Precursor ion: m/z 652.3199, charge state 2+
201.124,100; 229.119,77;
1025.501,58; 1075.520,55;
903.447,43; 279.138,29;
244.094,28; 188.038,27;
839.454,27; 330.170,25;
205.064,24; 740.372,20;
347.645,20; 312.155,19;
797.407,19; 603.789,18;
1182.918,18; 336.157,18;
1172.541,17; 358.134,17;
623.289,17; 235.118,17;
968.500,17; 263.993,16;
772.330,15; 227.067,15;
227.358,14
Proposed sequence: VETAPHSFVGM[+15.9949]L
ID confidence: 0.99
Alternative assignments: none in contention
Modified residues: oxidation on M11
Molecular formula: C58H90N14O18S
Theoretical neutral mass: 1302.6278 Da
Precursor error: -2.0 ppm
Matched intensity: 65%
Bond coverage: 6 of 11
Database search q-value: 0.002
Source protein: TEP1-F (RvY_13322, A0A1D1VMF5)
Position in protein: 619-630
Protein's organism: Ramazzottius varieornatus
Precursor neutral mass: 1302.625 Da
Termini: one end was not made by the enzyme
Ions assigned:
201.12 a2
205.06 int GM[+15.9949]
229.12 b2
235.12 int PH
279.14 y2
312.16 b3-H2O
330.17 b3
336.16 y3
903.45 y8
968.50 b9
1025.50 b10
1075.52 y10
1172.54 b11

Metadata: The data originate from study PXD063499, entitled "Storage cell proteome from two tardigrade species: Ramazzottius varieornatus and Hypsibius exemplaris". Species in the dataset: Ramazzottius varieornatus and Hypsibius exemplaris. Storage cells from 100 starved adults per replicate isolated in HBSS, filtered (35 µm), processed with iST kit (lysis, trypsin digestion); nanoLC C18 120 min gradient, Orbitrap Exploris 480 with FAIMS (CV -45/-60), DDA HCD. The proteins had been digested by trypsin. Which instrument and fragmentation? Orbitrap Exploris 480 and HCD.